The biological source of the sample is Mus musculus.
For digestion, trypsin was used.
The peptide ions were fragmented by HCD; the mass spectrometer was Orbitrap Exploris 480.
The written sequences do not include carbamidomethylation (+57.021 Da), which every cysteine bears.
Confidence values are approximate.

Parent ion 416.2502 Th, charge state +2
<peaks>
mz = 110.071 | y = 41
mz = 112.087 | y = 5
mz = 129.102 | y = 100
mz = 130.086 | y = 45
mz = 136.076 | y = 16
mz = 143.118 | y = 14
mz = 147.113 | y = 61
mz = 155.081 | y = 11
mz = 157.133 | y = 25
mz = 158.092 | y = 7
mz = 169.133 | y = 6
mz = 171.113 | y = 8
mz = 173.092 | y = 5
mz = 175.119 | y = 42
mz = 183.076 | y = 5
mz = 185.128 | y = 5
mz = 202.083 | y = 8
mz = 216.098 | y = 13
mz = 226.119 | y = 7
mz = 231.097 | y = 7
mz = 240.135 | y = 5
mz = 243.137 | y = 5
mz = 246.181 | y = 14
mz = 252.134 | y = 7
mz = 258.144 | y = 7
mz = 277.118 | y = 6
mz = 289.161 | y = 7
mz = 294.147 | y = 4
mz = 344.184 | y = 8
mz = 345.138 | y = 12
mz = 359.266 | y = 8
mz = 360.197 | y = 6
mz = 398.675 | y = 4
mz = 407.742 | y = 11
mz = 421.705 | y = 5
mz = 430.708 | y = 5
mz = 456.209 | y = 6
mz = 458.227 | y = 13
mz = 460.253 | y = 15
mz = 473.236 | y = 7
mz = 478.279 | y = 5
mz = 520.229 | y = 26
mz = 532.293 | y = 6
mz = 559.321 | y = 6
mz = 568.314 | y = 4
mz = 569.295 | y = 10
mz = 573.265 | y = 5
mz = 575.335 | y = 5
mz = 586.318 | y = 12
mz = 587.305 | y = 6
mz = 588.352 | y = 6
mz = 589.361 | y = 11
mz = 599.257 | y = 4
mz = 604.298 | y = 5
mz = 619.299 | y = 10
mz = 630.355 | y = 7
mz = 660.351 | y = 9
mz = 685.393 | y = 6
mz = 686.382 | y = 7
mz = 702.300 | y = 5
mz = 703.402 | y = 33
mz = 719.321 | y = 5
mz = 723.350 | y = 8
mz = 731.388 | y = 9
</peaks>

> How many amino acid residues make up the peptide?
7 amino acid residues.

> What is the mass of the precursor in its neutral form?
Subtract 1.00728 from the m/z and multiply the result by 2: 830.486 Da.

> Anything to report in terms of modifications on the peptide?
The answer is no.

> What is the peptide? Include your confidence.
KNTELVK [0.98]

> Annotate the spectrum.
129.102 y1-H2O, 130.086 y1-NH3, 147.113 y1, 226.119 b2-NH3, 246.181 y2, 344.184 internal TEL, 345.138 internal NTE, 359.266 y3, 407.742 p-NH3^2, 456.209 b4-NH3, 458.227 internal NTEL, 473.236 b4, 568.314 b5-H2O, 569.295 b5-NH3, 586.318 b5, 589.361 y5, 685.393 b6, 686.382 y6-NH3, 703.402 y6

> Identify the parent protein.
Deubiquitinating protein VCPIP1 (Vcpip1, Q8CDG3), residues 111 to 117.

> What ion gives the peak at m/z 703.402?
Peak at m/z 703.402, assigned y6: the last 6 residues (NTELVK), charge 1+.